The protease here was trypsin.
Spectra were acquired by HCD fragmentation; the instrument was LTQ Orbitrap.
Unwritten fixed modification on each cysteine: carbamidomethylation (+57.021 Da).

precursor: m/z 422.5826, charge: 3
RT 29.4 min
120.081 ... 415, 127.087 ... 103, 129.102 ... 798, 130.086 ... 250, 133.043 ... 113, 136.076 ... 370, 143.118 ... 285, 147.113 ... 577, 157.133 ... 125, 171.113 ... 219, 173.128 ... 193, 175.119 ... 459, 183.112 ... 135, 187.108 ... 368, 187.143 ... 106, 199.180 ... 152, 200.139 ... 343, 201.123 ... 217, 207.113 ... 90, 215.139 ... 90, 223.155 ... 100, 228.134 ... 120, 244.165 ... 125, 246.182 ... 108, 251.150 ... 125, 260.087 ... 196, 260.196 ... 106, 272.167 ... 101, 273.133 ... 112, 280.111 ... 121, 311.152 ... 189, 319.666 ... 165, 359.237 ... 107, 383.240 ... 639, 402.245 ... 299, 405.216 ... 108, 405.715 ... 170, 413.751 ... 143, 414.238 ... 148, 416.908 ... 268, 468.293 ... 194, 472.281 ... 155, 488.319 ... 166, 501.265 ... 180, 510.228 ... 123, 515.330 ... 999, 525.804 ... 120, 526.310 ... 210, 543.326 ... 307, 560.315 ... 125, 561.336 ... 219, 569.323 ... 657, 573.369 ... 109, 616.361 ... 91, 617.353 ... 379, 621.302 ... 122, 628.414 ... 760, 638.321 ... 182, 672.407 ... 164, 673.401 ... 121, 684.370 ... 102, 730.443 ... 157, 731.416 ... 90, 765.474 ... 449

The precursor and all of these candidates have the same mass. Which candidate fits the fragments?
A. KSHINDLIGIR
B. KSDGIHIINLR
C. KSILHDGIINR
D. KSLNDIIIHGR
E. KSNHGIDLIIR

KSDGIHIINLR, listed as B.

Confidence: confident, 99%
Marked peaks: 175.119 -> y1, 402.245 -> y3, 515.330 -> y4, 628.414 -> y5, 765.474 -> y6, 383.240 -> y6 2+, 468.293 -> y8 2+, 525.804 -> y9 2+, 569.323 -> y10 2+, 501.265 -> b5, 638.321 -> b6, 319.666 -> b6 2+, 560.315 -> y10-H2O 2+, 621.302 -> b6-NH3, 311.152 -> b6-NH3 2+, 416.908 -> p-NH3 3+, 260.087 -> internal-SDG